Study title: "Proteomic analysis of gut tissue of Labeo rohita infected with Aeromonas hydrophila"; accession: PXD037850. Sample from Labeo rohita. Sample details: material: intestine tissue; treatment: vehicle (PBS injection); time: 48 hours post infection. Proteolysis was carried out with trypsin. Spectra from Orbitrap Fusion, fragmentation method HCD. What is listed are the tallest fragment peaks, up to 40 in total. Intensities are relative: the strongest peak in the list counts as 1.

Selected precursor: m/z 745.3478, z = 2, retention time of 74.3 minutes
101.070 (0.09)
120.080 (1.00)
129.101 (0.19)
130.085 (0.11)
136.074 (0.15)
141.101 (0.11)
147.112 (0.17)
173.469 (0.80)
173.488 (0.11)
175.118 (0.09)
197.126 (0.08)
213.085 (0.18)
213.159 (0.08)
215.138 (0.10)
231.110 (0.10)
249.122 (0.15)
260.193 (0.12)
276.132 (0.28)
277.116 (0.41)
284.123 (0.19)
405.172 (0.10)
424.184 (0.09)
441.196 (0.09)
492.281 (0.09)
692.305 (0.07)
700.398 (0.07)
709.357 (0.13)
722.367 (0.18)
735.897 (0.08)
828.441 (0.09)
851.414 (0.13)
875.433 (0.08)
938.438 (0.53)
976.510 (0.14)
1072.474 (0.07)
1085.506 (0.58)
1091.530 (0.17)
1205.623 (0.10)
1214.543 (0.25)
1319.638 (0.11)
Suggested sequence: GAFEFSETETMLK
Estimated confidence: almost certain, 99%
Modifications: none | Formula: C66H100N14O23S | Calculated mass: 1488.6806 Da | Precursor mass error: +0.3 ppm | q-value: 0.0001 | Measured neutral mass: 1488.681 Da
Assigned peaks: 147.11 is y1 | 260.19 is y2 | 492.28 is y4 | 722.37 is y6 | 851.41 is y7 | 938.44 is y8 | 1085.51 is y9 | 1214.54 is y10 | 276.13 is b3 | 405.17 is b4 | 129.10 is y1-18 | 130.09 is y1-17 | 101.07 is a2 | 249.12 is FE-28 internal | 277.12 is FE internal | 424.18 is FEF internal | 120.08 is F immonium